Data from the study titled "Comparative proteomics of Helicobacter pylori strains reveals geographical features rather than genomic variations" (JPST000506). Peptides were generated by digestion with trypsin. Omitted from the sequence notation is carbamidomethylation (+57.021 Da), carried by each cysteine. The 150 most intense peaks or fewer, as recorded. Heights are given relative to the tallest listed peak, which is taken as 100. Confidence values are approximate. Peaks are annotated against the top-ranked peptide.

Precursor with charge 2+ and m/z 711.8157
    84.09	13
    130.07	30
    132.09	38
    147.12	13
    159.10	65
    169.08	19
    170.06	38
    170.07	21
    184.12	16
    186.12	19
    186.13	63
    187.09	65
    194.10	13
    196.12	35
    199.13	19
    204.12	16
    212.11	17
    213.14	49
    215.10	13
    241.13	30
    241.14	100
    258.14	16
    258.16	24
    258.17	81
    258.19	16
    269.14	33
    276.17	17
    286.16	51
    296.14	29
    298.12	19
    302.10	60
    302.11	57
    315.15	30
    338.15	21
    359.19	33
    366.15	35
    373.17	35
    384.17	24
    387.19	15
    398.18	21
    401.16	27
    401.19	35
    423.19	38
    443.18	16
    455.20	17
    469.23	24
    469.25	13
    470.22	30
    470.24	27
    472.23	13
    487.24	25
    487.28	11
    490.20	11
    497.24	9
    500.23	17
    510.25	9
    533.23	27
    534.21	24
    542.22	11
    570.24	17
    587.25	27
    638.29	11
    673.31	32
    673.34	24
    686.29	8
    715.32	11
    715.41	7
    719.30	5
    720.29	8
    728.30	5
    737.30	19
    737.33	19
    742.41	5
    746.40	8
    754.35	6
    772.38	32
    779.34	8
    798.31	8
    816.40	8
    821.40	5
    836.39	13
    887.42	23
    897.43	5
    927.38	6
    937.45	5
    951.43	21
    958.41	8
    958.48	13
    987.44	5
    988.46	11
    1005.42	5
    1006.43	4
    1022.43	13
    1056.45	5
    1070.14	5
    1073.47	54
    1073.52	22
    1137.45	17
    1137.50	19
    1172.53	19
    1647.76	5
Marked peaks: 276.17 = y2 | 423.19 = y3 | 737.33 = y5 | 836.39 = y6 | 951.43 = y7 | 1022.43 = y8 | 1137.50 = y9 | 286.16 = b2 | 401.19 = b3 | 472.23 = b4 | 587.25 = b5 | 686.29 = b6 | 258.14 = y2-18 | 359.19 = y3-64 | 533.23 = y4-18 | 534.21 = y4-17 | 673.34 = y5-64 | 719.30 = y5-18 | 720.29 = y5-17 | 958.48 = y8-64 | 1005.42 = y8-17 | 159.10 = a1 | 258.16 = a2 | 302.10 = internal DAD | 1006.43 = y8-17 isotope
Candidates, best first:
* WVDADVWQM(ox)EK	almost certain
PTMs: oxidation on M9 | Molecular formula: C64H91N15O20S | Matched intensity: 26% | Backbone bonds with an ion: 7 of 10 | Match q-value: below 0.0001 | Observed mass: 1421.617 Da